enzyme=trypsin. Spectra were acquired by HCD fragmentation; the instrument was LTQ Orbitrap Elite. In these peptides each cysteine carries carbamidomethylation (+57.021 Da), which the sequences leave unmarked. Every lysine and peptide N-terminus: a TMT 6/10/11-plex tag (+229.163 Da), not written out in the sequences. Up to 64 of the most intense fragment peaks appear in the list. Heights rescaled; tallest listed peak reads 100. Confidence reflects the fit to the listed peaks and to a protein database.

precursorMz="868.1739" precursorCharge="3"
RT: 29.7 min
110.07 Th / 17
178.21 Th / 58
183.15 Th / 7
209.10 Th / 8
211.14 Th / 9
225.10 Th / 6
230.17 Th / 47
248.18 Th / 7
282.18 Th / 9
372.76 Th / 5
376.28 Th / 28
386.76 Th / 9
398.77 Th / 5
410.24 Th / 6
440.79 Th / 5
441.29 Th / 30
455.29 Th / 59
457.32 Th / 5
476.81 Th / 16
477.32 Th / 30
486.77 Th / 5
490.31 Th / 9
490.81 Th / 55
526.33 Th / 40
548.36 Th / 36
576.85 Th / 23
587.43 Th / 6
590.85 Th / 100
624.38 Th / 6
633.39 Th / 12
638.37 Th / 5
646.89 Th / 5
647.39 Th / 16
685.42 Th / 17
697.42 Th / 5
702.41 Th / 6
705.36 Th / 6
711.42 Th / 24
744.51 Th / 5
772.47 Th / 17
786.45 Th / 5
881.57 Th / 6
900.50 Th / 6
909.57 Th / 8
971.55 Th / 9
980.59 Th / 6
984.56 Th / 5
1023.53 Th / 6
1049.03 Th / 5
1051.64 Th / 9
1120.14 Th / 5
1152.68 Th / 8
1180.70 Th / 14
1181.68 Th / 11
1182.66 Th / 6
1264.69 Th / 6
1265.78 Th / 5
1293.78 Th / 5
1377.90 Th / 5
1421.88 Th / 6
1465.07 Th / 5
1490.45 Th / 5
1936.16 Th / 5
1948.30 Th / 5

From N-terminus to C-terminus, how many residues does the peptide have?
It has 18 residues.

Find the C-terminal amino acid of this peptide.
Lysine (K).

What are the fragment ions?
y1: 376.28
y2: 477.32
y3: 548.36
y4: 685.42
y6: 900.50
y7: 971.55
y9: 1181.68
b1: 587.43
b3(2+): 386.76
b4: 909.57
b4(2+): 455.29
b5: 980.59
b5(2+): 490.81
b6: 1051.64
b6(2+): 526.33
b7: 1180.70
b7(2+): 590.85
b8: 1293.78
b8(2+): 647.39
b9(2+): 711.42
b9-18(2+): 702.41
a3: 744.51
a4: 881.57
a8: 1265.78
internal-PL-28: 183.15
internal-HA: 209.10
internal-PL: 211.14
internal-SH: 225.10
internal-PLA: 282.18
internal-QPLA: 410.24
immonium H: 110.07
tag ion: 230.17

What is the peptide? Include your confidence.
KGQHAAEIQPLAQSHATK
Confidence in the match: 99%